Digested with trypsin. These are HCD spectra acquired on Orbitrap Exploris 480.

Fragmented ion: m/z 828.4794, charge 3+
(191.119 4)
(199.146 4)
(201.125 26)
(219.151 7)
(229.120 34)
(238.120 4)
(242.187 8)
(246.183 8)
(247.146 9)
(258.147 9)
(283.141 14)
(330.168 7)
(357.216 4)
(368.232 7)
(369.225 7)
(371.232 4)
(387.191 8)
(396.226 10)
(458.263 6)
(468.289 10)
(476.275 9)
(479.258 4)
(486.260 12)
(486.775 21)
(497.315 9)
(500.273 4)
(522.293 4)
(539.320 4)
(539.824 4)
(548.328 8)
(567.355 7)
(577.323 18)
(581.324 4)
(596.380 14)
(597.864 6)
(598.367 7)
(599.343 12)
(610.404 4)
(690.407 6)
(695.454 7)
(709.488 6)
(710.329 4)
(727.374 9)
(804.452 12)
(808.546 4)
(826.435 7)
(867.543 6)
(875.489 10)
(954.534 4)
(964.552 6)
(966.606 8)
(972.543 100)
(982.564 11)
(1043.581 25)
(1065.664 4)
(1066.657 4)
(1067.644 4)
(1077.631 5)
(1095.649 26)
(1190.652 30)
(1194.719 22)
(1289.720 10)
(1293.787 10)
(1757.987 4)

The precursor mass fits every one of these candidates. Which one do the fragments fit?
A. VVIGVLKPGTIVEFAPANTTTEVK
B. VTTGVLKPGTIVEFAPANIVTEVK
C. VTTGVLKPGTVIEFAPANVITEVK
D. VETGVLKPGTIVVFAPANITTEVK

The peptide is VETGVLKPGTIVVFAPANITTEVK (D).

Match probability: 0.99
Annotation:
int. VV	199.15
a2+	201.13
int. VF-CO	219.15
b2+	229.12
int. LK	242.19
y2+	246.18
int. VF	247.15
int. TGV	258.15
int. PAN	283.14
b3+	330.17
y3-H2O+	357.22
int. TGVL	371.23
b4+	387.19
int. PANI	396.23
y4-H2O+	458.26
int. PGTIV	468.29
y4+	476.28
b5+	486.26
y9++	486.78
y10++	522.29
b11-H2O++	539.32
b11-H2O++ isotope	539.82
b11++	548.33
int. PGTIVV	567.36
y5+	577.32
b12++	597.86
b12++ isotope	598.37
b6+	599.34
y6+	690.41
y7+	804.45
y8+	875.49
y9-H2O+	954.53
b10-H2O+	964.55
y9+	972.54
b10+	982.56
y10+	1043.58
y21++	1077.63
b11+	1095.65
y11+	1190.65
b12+	1194.72
y12+	1289.72
b13+	1293.79